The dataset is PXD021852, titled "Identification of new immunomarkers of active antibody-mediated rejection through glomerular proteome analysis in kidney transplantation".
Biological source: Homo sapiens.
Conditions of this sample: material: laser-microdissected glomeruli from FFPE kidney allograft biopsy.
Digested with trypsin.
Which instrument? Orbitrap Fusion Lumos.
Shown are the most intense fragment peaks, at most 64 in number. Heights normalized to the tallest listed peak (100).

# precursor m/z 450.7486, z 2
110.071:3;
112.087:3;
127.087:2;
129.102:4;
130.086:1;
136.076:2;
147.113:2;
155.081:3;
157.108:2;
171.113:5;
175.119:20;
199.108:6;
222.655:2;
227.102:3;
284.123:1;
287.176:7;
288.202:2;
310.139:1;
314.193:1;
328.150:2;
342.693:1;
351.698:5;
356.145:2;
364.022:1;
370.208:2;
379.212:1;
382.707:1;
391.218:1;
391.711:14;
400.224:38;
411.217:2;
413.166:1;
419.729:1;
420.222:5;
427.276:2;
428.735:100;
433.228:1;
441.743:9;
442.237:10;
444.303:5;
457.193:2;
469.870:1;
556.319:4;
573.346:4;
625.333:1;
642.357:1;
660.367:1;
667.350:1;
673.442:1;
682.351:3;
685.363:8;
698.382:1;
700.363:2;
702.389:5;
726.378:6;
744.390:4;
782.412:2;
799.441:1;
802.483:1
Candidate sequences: {"TPEEIRR": "toss-up, 50%", "TPEELRR": "toss-up, 50%"}
I/L variants: identical fragment masses.
What each peak is, assuming the first: {"imm(R-NH3)": 112.087, "y1-H2O": 157.108, "a2": 171.113, "y1": 175.119, "b2": 199.108, "int(PE)": 227.102, "y4++": 287.176, "b3-H2O": 310.139, "y2-NH3": 314.193, "b3": 328.150, "y5-H2O++": 342.693, "y5++": 351.698, "int(PEE)": 356.145, "y6-H2O++": 391.218, "y6-NH3++": 391.711, "y6++": 400.224, "y3-NH3": 427.276, "p-H2O++": 441.743, "p-NH3++": 442.237, "y3": 444.303, "b4": 457.193, "y4-NH3": 556.319, "y4": 573.346, "int(PEEIR)": 625.333, "y5-NH3": 685.363, "a6": 698.382, "y5": 702.389, "b6": 726.378, "y6-NH3": 782.412, "y6": 799.441}